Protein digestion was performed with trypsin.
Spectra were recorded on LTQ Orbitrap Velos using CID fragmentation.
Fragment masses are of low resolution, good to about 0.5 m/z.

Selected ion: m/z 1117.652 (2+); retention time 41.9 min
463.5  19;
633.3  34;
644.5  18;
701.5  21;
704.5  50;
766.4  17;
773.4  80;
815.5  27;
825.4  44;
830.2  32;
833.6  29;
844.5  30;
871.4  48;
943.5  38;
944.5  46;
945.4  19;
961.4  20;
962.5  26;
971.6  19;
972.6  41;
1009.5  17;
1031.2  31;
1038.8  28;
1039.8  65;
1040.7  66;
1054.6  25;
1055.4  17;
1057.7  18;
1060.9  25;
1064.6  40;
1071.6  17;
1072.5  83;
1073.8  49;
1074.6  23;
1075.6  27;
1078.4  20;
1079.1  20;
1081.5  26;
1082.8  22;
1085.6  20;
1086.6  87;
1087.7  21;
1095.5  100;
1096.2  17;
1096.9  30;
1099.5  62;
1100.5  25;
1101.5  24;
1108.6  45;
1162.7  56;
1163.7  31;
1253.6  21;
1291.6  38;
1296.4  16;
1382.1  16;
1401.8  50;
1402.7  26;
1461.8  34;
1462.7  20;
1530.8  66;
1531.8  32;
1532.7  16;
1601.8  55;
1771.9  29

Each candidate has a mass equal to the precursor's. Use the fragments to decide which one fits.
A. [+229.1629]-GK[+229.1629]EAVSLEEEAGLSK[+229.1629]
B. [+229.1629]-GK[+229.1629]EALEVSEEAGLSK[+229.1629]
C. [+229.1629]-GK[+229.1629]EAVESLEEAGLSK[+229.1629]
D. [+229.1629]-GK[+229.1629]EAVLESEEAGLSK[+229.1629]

Option C. The b and y ions that match come to 17 for A, 16 for B, 20 for C and 17 for D.

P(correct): 99%
Assignments:
463.5 y2
633.3 y4
644.5 b2
701.5 b9^2
704.5 y5
773.4 b3
815.5 y6-H2O
833.6 y6
844.5 b4
943.5 b5
962.5 y7
1054.6 b6-H2O
1057.7 y8-H2O
1072.5 b6
1075.6 y8
1108.6 prec-H2O^2
1162.7 y9
1163.7 y9 iso1
1291.6 y10
1401.8 b9
1402.7 b9 iso1
1461.8 y12
1462.7 y12 iso1
1530.8 b10
1531.8 b10 iso1
1601.8 b11
1771.9 b13